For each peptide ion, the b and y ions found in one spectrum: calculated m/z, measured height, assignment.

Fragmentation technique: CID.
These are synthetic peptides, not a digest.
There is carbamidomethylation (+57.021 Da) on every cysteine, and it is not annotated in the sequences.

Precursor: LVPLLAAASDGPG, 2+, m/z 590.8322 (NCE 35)
173.092=2 [y2] | 213.160=1 [b2] | 230.114=2 [y3] |
310.213=1 [b3] | 345.140=4 [y4] | 423.297=10 [b4] |
432.173=34 [y5] | 503.210=81 [y6] | 536.381=21 [b5] |
574.247=96 [y7] | 607.418=100 [b6] | 645.284=21 [y8] |
678.455=93 [b7] | 749.492=44 [b8] | 758.368=17 [y9] |
836.524=7 [b9] | 871.452=1 [y10] | 951.551=3 [b10] |
968.505=6 [y11] | 1008.572=5 [b11] | 1067.573=1 [y12]

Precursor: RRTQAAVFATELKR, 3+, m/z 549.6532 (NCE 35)
157.108=1 [b2^2+] | 175.119=24 [y1] | 271.662=4 [b4^2+] |
273.174=2 [y4^2+] | 303.214=3 [y2] | 307.180=4 [b5^2+] |
313.210=2 [b2] | 323.698=3 [y5^2+] | 342.699=8 [b6^2+] |
359.216=4 [y6^2+] | 392.233=10 [b7^2+] | 414.257=5 [b3] |
416.298=16 [y3] | 432.751=8 [y7^2+] | 465.767=14 [b8^2+] |
482.285=11 [y8^2+] | 501.286=19 [b9^2+] | 542.316=8 [b4] |
545.341=1 [y4] | 551.809=1 [b10^2+] | 553.322=1 [y10^2+] |
613.353=5 [b5] | 616.331=38 [b11^2+] | 617.351=9 [y11^2+] |
646.388=18 [y5] | 684.390=4 [b6] | 717.425=16 [y6] |
736.920=100 [b13^2+] | 783.458=12 [b7] | 864.494=17 [y7] |
930.527=1 [b8] | 963.562=4 [y8] | 1001.564=1 [b9] |
1034.599=1 [y9] | 1105.636=1 [y10] | 1233.695=1 [y11] |
1334.743=1 [y12]

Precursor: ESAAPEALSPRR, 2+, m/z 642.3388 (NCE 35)
217.082=1 [b2] | 288.119=6 [b3] | 331.220=2 [y2] |
350.217=13 [y6^2+] | 359.156=3 [b4] | 414.738=1 [y7^2+] |
428.273=7 [y3] | 456.209=1 [b5] | 463.264=39 [y8^2+] |
498.783=24 [y9^2+] | 515.305=7 [y4] | 534.301=10 [y10^2+] |
555.283=1 [b11^2+] | 577.817=100 [y11^2+] | 585.251=3 [b6] |
628.389=6 [y5] | 656.289=1 [b7] | 699.426=15 [y6] |
769.373=5 [b8] | 828.469=2 [y7] | 856.405=1 [b9] |
925.521=18 [y8] | 953.457=1 [b10] | 996.559=1 [y9] |
1067.596=1 [y10] | 1109.559=14 [b11] | 1154.628=1 [y11]

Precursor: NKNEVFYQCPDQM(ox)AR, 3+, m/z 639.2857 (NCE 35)
175.119=1 [y1] | 197.099=1 [y3^2+] | 243.145=1 [b2] |
246.156=2 [y2] | 261.129=1 [y4^2+] | 293.153=1 [b5^2+] |
357.188=1 [b3] | 366.687=1 [b6^2+] | 367.169=20 [y6^2+] |
393.191=3 [y3] | 447.184=25 [y7^2+] | 448.219=8 [b7^2+] |
486.231=3 [b4] | 511.213=19 [y8^2+] | 512.248=20 [b8^2+] |
521.250=9 [y4] | 585.299=27 [b5] | 592.745=79 [y9^2+] |
666.279=32 [y10^2+] | 698.304=3 [b11^2+] | 715.813=6 [y11^2+] |
732.367=28 [b6] | 733.330=100 [y6] | 762.333=2 [b12^2+] |
780.334=1 [y12^2+] | 835.851=2 [b13^2+] | 837.356=8 [y13^2+] |
871.369=4 [b14^2+] | 893.360=32 [y7] | 895.431=22 [b7] |
901.403=1 [y14^2+] | 1021.419=6 [y8] | 1023.489=12 [b8] |
1183.520=8 [b9] | 1184.482=7 [y9] | 1331.551=1 [y10] |
1395.600=1 [b11]

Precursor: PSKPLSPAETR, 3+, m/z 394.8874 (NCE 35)
157.097=2 [b3^2+] | 175.119=1 [y1] | 185.092=3 [b2] |
203.108=1 [y3^2+] | 205.624=1 [b4^2+] | 262.166=3 [b5^2+] |
276.167=26 [y2] | 287.153=100 [y5^2+] | 305.682=5 [b6^2+] |
313.187=5 [b3] | 330.669=14 [y6^2+] | 354.208=5 [b7^2+] |
387.211=2 [y7^2+] | 405.209=12 [y3] | 410.240=1 [b4] |
435.738=8 [y8^2+] | 454.248=14 [b9^2+] | 476.246=17 [y4] |
499.785=7 [y9^2+] | 523.324=7 [b5] | 543.301=26 [y10^2+] |
573.299=40 [y5] | 610.356=23 [b6] | 660.331=4 [y6] |
707.409=1 [b7] | 773.415=1 [y7] | 778.446=1 [b8] |
870.468=4 [y8]

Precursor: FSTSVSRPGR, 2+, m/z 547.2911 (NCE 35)
175.119=43 [y1] | 232.140=12 [y2] | 235.108=18 [b2] |
286.667=11 [y5^2+] | 329.193=100 [y3] | 336.201=12 [y6^2+] |
379.717=13 [y7^2+] | 383.198=34 [b7^2+] | 423.187=5 [b4] |
430.241=47 [y8^2+] | 460.235=12 [b9^2+] | 473.757=44 [y9^2+] |
485.294=12 [y4] | 522.256=12 [b5] | 572.326=35 [y5] |
609.288=3 [b6] | 671.395=13 [y6] | 758.427=17 [y7] |
765.389=69 [b7] | 859.474=8 [y8] | 862.442=3 [b8] |
919.463=27 [b9] | 946.506=3 [y9]

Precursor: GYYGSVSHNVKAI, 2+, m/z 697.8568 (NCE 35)
203.139=1 [y2] | 221.092=1 [b2] | 331.234=7 [y3] |
341.206=1 [y6^2+] | 384.155=2 [b3] | 384.722=1 [y7^2+] |
426.188=1 [b8^2+] | 430.302=2 [y4] | 434.256=1 [y8^2+] |
441.177=4 [b4] | 477.772=1 [y9^2+] | 483.209=1 [b9^2+] |
506.283=4 [y10^2+] | 528.209=1 [b5] | 532.743=2 [b10^2+] |
544.345=4 [y5] | 587.814=24 [y11^2+] | 596.791=8 [b11^2+] |
627.277=2 [b6] | 632.309=100 [b12^2+] | 669.346=2 [y12^2+] |
681.404=8 [y6] | 714.309=1 [b7] | 768.436=13 [y7] |
851.368=4 [b8] | 867.505=4 [y8] | 954.537=4 [y9] |
965.411=6 [b9] | 1011.558=10 [y10] | 1064.480=53 [b10] |
1174.621=3 [y11] | 1192.575=7 [b11] | 1263.612=1 [b12]

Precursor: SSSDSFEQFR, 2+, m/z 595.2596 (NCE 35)
175.071=15 [b2] | 175.119=15 [y1] | 262.103=4 [b3] |
322.187=68 [y2] | 377.130=31 [b4] | 407.198=4 [y6^2+] |
450.246=71 [y3] | 464.162=30 [b5] | 508.228=97 [y8^2+] |
551.744=18 [y9^2+] | 579.289=100 [y4] | 611.231=17 [b6] |
726.357=92 [y5] | 740.273=24 [b7] | 813.389=87 [y6] |
868.332=34 [b8] | 928.416=54 [y7] | 1015.400=86 [b9] |
1015.448=86 [y8] | 1102.480=1 [y9]

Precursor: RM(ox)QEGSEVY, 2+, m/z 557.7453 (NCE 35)
182.081=13 [y1] | 281.126=15 [b4^2+] | 281.150=15 [y2] |
304.144=1 [b2] | 353.153=1 [b6^2+] | 410.192=5 [y3] |
417.674=16 [b7^2+] | 432.202=3 [b3] | 467.208=100 [b8^2+] |
497.224=6 [y4] | 561.245=1 [b4] | 618.266=3 [b5] |
683.288=3 [y6] | 705.298=6 [b6] | 811.347=1 [y7] |
834.341=44 [b7] | 933.409=36 [b8] | 958.382=1 [y8]

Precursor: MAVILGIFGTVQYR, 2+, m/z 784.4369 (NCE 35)
302.153=7 [b3] | 338.182=16 [y2] | 415.237=13 [b4] |
466.241=32 [y3] | 492.269=1 [y8^2+] | 528.321=21 [b5] |
565.309=23 [y4] | 577.322=3 [y10^2+] | 585.343=22 [b6] |
633.864=9 [y11^2+] | 666.357=30 [y5] | 683.398=10 [y12^2+] |
698.427=56 [b7] | 723.378=100 [y6] | 845.495=59 [b8] |
870.447=87 [y7] | 902.517=20 [b9] | 983.531=18 [y8] |
1003.565=15 [b10] | 1040.552=78 [y9] | 1102.633=10 [b11] |
1153.636=28 [y10] | 1230.692=13 [b12] | 1266.720=7 [y11] |
1365.789=1 [y12] | 1393.755=8 [b13] | 1436.826=1 [y13]

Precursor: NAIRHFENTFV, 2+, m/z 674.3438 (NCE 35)
265.155=5 [y2] | 299.171=5 [b3] | 366.202=1 [y3] |
370.204=1 [b6^2+] | 434.725=4 [b7^2+] | 447.211=2 [y7^2+] |
455.272=9 [b4] | 480.245=3 [y4] | 491.746=21 [b8^2+] |
542.270=62 [b9^2+] | 581.804=7 [y9^2+] | 592.331=31 [b5] |
609.288=3 [y5] | 615.804=100 [b10^2+] | 617.322=6 [y10^2+] |
739.400=13 [b6] | 756.356=1 [y6] | 868.442=14 [b7] |
893.415=7 [y7] | 982.485=9 [b8] | 1049.516=6 [y8] |
1083.533=6 [b9] | 1162.600=4 [y9] | 1230.601=1 [b10]

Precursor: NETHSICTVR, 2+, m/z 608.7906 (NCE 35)
175.119=3 [y1] | 244.093=12 [b2] | 274.187=3 [y2] |
285.119=1 [b5^2+] | 345.140=6 [b3] | 368.195=1 [y6^2+] |
375.235=10 [y3] | 421.677=3 [b7^2+] | 436.724=37 [y7^2+] |
472.201=2 [b8^2+] | 482.199=13 [b4] | 487.248=100 [y8^2+] |
535.266=31 [y4] | 551.769=19 [y9^2+] | 569.231=25 [b5] |
648.350=30 [y5] | 682.315=8 [b6] | 735.382=89 [y6] |
842.346=8 [b7] | 872.441=57 [y7] | 943.394=2 [b8] |
973.488=27 [y8] | 1042.462=7 [b9] | 1102.531=1 [y9]